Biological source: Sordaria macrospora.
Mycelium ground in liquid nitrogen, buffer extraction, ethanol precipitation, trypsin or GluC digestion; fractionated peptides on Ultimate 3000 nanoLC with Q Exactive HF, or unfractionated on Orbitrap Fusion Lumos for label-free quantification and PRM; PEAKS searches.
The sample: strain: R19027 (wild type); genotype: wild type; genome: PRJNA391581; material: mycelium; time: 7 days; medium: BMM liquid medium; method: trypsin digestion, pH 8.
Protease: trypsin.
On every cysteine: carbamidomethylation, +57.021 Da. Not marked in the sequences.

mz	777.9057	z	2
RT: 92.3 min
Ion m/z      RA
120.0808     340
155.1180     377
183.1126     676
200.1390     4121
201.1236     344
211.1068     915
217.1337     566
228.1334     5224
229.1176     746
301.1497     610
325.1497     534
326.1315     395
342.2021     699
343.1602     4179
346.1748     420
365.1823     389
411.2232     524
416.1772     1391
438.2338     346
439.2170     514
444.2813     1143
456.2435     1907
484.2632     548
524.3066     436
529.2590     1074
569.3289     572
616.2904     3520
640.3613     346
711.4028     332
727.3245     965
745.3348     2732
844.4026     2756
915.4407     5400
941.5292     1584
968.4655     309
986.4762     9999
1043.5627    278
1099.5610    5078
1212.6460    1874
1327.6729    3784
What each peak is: int SL-H2O (183.1126); a2+ (200.1390); int SL (201.1236); b2-NH3+ (211.1068); b2+ (228.1334); int LD (229.1176); y3+ (301.1497); b3-H2O+ (325.1497); b3-NH3+ (326.1315); int LDL (342.2021); b3+ (343.1602); y4+ (416.1772); b4-H2O+ (438.2338); b4-NH3+ (439.2170); b4+ (456.2435); y5+ (529.2590); b5+ (569.3289); y6+ (616.2904); b6+ (640.3613); b7+ (711.4028); y7-H2O+ (727.3245); y7+ (745.3348); y8+ (844.4026); y9+ (915.4407); y10-H2O+ (968.4655); y10+ (986.4762); y11+ (1099.5610); y12+ (1212.6460); y13+ (1327.6729)
Possible sequences: {"NLDLLAAVESLDN(-17.03)GK": 0.75}
Observed mass: 1553.797 Da